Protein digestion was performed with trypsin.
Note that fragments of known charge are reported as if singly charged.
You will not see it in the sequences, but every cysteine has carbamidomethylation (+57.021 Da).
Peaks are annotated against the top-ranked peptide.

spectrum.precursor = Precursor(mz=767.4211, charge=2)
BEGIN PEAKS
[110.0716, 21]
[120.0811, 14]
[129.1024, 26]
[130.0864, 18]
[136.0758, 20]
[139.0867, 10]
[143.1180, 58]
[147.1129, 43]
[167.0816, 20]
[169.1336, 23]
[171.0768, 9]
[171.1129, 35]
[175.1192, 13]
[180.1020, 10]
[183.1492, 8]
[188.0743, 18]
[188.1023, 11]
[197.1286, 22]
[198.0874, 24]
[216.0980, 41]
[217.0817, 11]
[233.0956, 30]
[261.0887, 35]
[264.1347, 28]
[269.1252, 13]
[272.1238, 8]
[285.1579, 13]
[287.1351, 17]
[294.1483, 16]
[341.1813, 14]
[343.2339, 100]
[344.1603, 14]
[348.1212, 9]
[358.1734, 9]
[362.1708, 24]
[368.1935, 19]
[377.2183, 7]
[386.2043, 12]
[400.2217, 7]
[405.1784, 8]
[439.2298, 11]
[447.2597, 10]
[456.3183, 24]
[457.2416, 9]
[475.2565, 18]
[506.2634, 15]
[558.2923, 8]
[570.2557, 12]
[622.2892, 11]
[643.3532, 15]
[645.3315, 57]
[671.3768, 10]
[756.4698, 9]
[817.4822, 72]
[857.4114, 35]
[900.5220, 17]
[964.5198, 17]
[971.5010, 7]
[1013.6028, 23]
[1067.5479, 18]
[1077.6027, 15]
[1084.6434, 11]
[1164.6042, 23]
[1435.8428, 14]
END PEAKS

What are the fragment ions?
147.11: y(1)
343.23: y(3)
456.32: y(4)
817.48: y(7)
964.52: y(8)
1077.60: y(9)
171.11: b(2)
285.16: b(3)
386.20: b(4)
457.24: b(5)
129.10: y(1)-H2O
130.09: y(1)-NH3
900.52: y(8)-CH4SO
1013.60: y(9)-CH4SO
1084.64: y(10)-CH4SO
368.19: b(4)-H2O
439.23: b(5)-H2O
143.12: a(2)
269.13: int(NTA-H2O)
287.14: int(NTA)
344.16: int(PTY-H2O)
362.17: int(PTY)
400.22: int(NTAL)
475.26: int(PTYL)
671.38: int(PTYLPV)
136.08: imm. Y

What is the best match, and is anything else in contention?
AVNTALM[+15.9949]PTYLPVK (0.99)

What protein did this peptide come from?
NEDD8-activating enzyme E1 regulatory subunit (LOC118281876, A0A2H1WS32, Spodoptera frugiperda), residues 276 to 289.

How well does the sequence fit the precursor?
m/z (calc) = 767.4209; error = +0.3 ppm.

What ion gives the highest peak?
The identity of the m/z 343.2339 peak is y(3): the last 3 residues (PVK), charge 1+.